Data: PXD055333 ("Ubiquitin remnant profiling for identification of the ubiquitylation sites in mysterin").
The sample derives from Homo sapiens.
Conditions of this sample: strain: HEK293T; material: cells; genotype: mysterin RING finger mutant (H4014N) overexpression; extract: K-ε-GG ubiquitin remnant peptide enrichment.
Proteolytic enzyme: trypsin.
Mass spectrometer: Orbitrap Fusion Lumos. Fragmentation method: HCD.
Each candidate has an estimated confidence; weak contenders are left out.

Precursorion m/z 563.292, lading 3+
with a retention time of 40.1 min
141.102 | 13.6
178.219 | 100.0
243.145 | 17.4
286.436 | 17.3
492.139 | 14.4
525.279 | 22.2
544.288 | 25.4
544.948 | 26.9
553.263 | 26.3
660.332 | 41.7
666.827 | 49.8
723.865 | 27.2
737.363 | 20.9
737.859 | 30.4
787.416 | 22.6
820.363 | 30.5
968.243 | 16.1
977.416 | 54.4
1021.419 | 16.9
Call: K(gg)LLNKPENC(cam)C(cam)GLK 90%
Elemental formula: C70H122N22O22S2; Share of listed intensity explained: 23%; Cleavages seen: 3 of 12; Source protein: Inhibitor of nuclear factor kappa-B kinase subunit alpha (CHUK, O15111); Protein positions: 105-117; Protein's organism: Homo sapiens; Observed mass: 1686.854 Da
Peak identities:
- y8+, 977.416
- y9++, 553.263
- y11++, 666.827